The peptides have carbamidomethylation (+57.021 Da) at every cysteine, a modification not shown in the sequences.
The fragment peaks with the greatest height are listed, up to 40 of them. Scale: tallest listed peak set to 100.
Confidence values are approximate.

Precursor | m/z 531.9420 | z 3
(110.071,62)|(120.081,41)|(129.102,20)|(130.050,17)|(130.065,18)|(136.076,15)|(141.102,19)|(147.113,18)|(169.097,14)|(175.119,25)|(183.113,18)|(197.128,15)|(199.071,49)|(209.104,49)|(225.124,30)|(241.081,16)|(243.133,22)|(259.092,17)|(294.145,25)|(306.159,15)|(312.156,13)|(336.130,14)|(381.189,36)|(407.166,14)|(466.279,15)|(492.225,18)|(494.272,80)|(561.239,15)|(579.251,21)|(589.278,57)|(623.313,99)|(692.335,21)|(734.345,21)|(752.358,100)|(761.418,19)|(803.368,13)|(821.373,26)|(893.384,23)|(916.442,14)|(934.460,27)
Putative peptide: KLGFSDIIMPGEMR
Confidence: 90%
Could also be: none in contention
Mass error: -0.8 ppm; Explained intensity: 24%; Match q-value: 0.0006; From protein: Dedicator of cytokinesis protein 4 (Dock4, P59764); Location: 388-401; Observed mass: 1592.804 Da; Order taken from the database: K1-I7, I8-M9, G11-E12
Explained peaks: {"494.272": "b9-H2O++", "589.278": "y5", "120.081": "Imm-F", "175.119": "y1", "761.418": "b7", "141.102": "b3-H2O++", "492.225": "y4", "306.159": "y2"}

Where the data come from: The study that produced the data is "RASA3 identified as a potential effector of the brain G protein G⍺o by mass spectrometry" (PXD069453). Derived from Mus musculus. Proteolysis was carried out with trypsin. The experiment used Q Exactive Plus as its mass spectrometer.